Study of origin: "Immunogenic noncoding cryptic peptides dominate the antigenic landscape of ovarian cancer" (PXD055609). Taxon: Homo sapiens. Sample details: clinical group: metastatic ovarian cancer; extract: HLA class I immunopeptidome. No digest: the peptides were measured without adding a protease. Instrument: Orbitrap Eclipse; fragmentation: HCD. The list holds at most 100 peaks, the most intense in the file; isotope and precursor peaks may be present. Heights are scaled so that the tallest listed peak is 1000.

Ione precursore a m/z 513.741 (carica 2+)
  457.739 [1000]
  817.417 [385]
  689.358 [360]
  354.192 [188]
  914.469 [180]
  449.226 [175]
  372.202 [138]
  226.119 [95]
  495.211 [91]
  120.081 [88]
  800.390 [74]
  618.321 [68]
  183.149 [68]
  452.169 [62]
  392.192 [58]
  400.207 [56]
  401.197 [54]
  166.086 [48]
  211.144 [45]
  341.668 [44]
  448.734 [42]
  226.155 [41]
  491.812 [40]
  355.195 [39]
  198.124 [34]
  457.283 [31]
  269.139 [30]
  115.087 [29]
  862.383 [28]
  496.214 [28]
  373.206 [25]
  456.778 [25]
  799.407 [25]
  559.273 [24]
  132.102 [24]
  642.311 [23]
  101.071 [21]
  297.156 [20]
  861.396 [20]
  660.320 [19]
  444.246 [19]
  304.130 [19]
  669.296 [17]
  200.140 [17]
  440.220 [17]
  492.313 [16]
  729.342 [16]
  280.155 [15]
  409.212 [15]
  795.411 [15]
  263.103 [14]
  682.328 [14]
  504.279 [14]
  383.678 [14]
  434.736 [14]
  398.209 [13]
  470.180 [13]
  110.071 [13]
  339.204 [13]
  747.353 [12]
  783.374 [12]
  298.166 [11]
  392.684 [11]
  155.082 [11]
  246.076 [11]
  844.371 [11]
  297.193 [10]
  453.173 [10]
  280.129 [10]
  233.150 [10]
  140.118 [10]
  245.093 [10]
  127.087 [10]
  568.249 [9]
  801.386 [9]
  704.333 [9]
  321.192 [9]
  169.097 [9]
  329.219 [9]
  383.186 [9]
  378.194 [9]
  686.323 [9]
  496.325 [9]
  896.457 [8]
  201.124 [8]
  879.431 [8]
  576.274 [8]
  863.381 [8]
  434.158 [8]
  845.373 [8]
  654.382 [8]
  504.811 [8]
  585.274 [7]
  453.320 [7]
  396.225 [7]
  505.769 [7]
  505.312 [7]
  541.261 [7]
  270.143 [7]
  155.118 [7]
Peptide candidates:
1) KSIDDTSNF | 90%
Modified residues: none
Molecular formula: C43H67N11O18
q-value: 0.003
Measured neutral mass: 1025.467 Da
Residues whose order the peaks leave open: K1-I3
Peak assignments:
* 120.08 = imm F
* 166.09 = y1
* 198.12 = b2-18
* 263.10 = y2-17
* 280.13 = y2
* 329.22 = b3
* 444.25 = b4
* 541.26 = b5-18
* 559.27 = b5
* 642.31 = b6-18
* 660.32 = b6
* 729.34 = b7-18
* 747.35 = b7
* 844.37 = b8-17
* 845.37 = b8-17 iso1
* 861.40 = b8
Probably mixed in: LPQANRDTL/2 at m/z 514.28, with y1 132.10, b2 211.14, y2 233.15, b3 339.20, y4 504.28, y5 618.32, y6 689.36, b7 795.41, y7 817.42, b8 896.46, y8 914.47